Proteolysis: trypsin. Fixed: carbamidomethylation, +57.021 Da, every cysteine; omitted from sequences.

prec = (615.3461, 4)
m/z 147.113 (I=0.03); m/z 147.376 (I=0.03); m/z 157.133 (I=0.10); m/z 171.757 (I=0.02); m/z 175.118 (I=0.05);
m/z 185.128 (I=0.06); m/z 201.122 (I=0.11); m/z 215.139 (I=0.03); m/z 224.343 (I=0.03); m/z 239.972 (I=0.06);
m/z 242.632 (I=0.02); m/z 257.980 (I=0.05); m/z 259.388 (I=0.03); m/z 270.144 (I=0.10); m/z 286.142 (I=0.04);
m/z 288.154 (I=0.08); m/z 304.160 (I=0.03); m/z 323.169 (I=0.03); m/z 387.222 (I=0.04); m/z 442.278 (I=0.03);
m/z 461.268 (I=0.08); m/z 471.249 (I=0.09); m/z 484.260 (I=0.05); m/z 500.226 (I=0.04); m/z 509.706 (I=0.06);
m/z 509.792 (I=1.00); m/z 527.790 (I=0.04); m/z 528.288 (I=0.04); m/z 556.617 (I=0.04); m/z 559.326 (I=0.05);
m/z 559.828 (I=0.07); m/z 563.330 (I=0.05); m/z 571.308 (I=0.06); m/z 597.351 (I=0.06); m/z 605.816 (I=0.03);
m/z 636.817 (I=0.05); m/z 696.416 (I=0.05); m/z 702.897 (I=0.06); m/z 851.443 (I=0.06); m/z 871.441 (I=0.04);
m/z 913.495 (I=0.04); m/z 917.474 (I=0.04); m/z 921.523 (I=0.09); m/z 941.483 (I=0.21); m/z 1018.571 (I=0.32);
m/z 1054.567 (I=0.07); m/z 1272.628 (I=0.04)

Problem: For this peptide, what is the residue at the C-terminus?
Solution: Arginine, i.e. R.

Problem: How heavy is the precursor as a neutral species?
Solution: That works out to 2457.355 Da: (m/z − 1.00728) × 4.

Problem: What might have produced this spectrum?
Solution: ALTRPLCELSSLVPPQVLATHR, 0.99

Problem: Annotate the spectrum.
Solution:
- 157.133: a2
- 175.118: y1
- 185.128: b2
- 201.122: int(LS)
- 215.139: int(LT)
- 242.632: y4++
- 270.144: int(LSS-H2O)
- 288.154: int(LSS)
- 323.169: int(PPQ)
- 387.222: int(SSLV)
- 442.278: b4
- 461.268: y8++
- 471.249: b8++
- 484.260: y4
- 509.792: y9++
- 527.790: b9++
- 528.288: b9++ isotope
- 559.326: y10++
- 559.828: y10++ isotope
- 571.308: b10++
- 597.351: y5
- 605.816: b11-H2O++
- 696.416: y6
- 702.897: y13++
- 913.495: a8
- 921.523: y8
- 941.483: b8
- 1018.571: y9
- 1054.567: b9

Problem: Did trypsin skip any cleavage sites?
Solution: No.

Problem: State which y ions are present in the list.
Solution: y1, y4, y5, y6, y8, y9, y10 and y13.